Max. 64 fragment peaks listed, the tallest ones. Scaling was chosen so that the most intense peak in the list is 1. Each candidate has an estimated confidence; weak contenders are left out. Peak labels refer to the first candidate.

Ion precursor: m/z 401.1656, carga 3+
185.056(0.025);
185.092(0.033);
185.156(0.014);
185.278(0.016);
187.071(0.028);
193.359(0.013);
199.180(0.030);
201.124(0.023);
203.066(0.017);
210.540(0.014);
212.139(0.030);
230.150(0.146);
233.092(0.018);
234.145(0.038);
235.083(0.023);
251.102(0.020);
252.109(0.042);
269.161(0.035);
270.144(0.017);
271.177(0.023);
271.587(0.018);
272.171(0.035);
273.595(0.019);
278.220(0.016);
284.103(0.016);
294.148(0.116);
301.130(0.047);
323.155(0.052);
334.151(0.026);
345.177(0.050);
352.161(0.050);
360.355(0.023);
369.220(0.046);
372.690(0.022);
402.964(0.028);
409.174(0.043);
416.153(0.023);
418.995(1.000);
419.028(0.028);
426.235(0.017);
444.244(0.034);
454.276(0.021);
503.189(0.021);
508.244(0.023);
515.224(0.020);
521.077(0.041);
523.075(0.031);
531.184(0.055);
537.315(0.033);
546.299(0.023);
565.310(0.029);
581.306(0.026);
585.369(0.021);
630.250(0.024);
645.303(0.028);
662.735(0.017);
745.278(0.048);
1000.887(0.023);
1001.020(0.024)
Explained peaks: 294.148 y2 +M[+15.9949]K; 409.174 y3 +D; 508.244 y4 +V; 645.303 y5 +H; 323.155 y5++; 230.150 y2-CH4SO; 345.177 y3-CH4SO; 444.244 y4-CH4SO; 581.306 y5-CH4SO; 251.102 a2
Peptide: YDDYHVDM[+15.9949]K 0.90
Mods: oxidation on M8
Elemental formula: C52H72N12O19S
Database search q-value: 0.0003
Residues whose order the peaks leave open: Y1-Y4, M8-K9

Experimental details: The sample comes from Chlorobaculum tepidum TLS. Sample details: material: whole cell lysate; time: 40 hours post incubation. Digestion protease: trypsin. Fragmentation type: HCD.